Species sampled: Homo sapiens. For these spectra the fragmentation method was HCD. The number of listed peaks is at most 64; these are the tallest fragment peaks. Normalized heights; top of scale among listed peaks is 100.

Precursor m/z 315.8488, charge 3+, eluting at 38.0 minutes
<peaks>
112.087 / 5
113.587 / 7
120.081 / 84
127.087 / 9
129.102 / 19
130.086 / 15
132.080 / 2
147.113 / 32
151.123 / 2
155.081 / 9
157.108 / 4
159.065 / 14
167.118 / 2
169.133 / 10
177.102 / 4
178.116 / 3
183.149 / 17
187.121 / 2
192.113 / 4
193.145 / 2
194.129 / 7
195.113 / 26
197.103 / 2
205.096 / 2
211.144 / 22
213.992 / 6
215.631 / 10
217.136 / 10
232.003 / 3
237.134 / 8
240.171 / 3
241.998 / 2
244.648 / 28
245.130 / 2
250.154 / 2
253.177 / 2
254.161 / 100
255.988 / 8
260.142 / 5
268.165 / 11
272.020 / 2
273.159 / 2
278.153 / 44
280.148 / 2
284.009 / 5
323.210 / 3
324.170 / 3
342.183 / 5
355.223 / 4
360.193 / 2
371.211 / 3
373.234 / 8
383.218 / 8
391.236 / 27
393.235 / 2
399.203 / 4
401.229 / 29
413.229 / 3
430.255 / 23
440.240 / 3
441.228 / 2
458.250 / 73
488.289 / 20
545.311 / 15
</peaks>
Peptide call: RPFGPIMK
Certainty: weak, 50%
Other possibilities: RPFGPLMK (weak, 50%)
These differ only by I and L, which have the same mass.
Identified fragments, taking the likeliest candidate: immonium R-NH3 (112.09), immonium F (120.08), int. GP-CO (127.09), y1-H2O (129.10), y1-NH3 (130.09), y1 (147.11), int. GP (155.08), int. FG-CO (177.10), int. PI-CO (183.15), b3-H2O^2+ (192.11), int. FG (205.10), int. PI (211.14), b2-NH3 (237.13), y4^2+ (244.65), int. PF (245.13), b2 (254.16), y2-H2O (260.14), int. GPI (268.17), y5^2+ (273.16), y2 (278.15), int. PIM (342.18), a3 (373.23), b3-H2O (383.22), y3 (391.24), int. PFGP (399.20), b3 (401.23), a4 (430.26), b4-H2O (440.24), b4-NH3 (441.23), b4 (458.25), y4 (488.29), y5 (545.31)